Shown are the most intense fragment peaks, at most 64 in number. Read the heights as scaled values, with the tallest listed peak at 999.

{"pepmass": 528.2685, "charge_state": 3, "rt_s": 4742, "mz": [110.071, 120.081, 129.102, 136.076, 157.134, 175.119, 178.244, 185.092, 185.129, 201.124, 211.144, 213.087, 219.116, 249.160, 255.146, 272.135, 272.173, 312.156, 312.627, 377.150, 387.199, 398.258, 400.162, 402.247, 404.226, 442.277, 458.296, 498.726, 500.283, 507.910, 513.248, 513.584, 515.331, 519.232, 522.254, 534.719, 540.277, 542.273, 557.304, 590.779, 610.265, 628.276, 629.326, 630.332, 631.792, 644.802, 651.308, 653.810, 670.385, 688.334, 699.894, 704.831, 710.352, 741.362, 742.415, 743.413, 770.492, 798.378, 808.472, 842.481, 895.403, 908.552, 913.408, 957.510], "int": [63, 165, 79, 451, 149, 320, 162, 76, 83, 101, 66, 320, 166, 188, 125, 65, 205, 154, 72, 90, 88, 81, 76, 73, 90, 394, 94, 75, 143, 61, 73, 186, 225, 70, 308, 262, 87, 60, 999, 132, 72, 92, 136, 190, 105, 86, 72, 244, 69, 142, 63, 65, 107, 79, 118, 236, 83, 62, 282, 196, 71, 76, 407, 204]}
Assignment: FN[+0.9840]HLDLGDIDGIPR (fairly confident, 95%)
Chemical formula: C70H107N19O23
Theoretical neutral mass: 1581.7787 Da
Mass error: +3.1 ppm
Bond coverage: 10 of 13
Observed mass: 1581.784 Da
Residues the ladder does not order: F1-H3, G11-I12
Explained peaks: 175.119 = y1+, 272.173 = y2+, 442.277 = y4+, 557.304 = y5+, 670.385 = y6+, 400.162 = b3+, 513.248 = b4+, 628.276 = b5+, 741.362 = b6+, 798.378 = b7+, 913.408 = b8+, 255.146 = y2-NH3+, 540.277 = y5-NH3+, 610.265 = b5-H2O+, 895.403 = b8-H2O+, 110.071 = H immonium, 120.081 = F immonium

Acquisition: Sample species: Moorella thermoacetica ATCC 39073. Sample conditions: strain: ATCC 39073. The protein sample was treated with trypsin for digestion. Which instrument and fragmentation? Orbitrap Fusion Lumos and HCD.